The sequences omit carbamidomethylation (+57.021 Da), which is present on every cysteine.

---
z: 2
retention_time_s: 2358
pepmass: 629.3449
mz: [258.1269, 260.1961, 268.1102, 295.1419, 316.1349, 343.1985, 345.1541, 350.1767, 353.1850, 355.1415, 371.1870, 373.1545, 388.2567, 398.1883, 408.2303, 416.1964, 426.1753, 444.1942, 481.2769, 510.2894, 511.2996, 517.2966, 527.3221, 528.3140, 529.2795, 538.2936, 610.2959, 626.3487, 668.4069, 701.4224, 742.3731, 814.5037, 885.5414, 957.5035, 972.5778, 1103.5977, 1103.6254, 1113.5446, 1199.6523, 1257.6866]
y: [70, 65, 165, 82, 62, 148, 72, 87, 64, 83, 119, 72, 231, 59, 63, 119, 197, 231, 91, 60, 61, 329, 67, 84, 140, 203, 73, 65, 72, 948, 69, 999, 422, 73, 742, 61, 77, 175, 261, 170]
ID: GPMSALALEGALK
Match confidence: high
Modifications: none | Chemical formula: C55H96N14O17S | Theoretical neutral mass: 1256.6799 Da | Error: -3.7 ppm | Intensity explained: 72% | Backbone bonds with an ion: 8 of 12 | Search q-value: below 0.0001 | Protein: Glutamine--fructose-6-phosphate aminotransferase [isomerizing] (glmS, Q9ABV2) | Protein positions: 470-482 | Protein's organism: Caulobacter vibrioides
What each peak is:
| m/z | ion |
|---|---|
| 258.1269 | a3 |
| 260.1961 | y2 |
| 268.1102 | b3-H2O |
| 316.1349 | internal PMS |
| 343.1985 | internal SALA |
| 355.1415 | b4-H2O |
| 373.1545 | b4 |
| 388.2567 | y4 |
| 416.1964 | a5 |
| 426.1753 | b5-H2O |
| 444.1942 | b5 |
| 517.2966 | y5 |
| 610.2959 | b7-H2O |
| 701.4224 | y7 |
| 814.5037 | y8 |
| 885.5414 | y9 |
| 972.5778 | y10 |
| 1103.6254 | y11 |
| 1257.6866 | precursor |

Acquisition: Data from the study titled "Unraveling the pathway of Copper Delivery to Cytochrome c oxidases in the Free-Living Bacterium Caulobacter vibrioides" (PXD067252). Sample species: Caulobacter vibrioides NA1000. Experimental condition: strain: NA1000; material: whole cells. The digest was prepared with trypsin. Instrument of acquisition: timsTOF Pro.